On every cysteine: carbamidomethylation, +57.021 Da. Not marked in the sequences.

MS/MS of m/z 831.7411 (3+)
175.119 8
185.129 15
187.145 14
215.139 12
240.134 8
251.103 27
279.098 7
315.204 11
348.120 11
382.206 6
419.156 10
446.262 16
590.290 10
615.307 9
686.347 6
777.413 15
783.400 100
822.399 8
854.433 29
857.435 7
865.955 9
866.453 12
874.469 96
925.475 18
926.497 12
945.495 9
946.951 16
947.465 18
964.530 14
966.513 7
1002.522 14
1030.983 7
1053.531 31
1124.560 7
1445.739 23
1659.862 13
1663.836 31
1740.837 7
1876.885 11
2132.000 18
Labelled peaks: {"187.145": "a2", "215.139": "b2", "446.262": "y4", "777.413": "y7", "857.435": "y8-NH3", "874.469": "y8", "945.495": "y9"}
First choice: TLTLNDFLADESGGNAPPSFPTTK
Match confidence: 0.60
Observed mass: 2492.201 Da

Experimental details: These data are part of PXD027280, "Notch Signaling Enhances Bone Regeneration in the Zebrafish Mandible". The sample under study is from Danio rerio. Sample details: material: regenerating mandible tissue. Digest: trypsin. These spectra were measured on Q Exactive HF. The software merged each recognised isotope cluster into one peak at charge 1.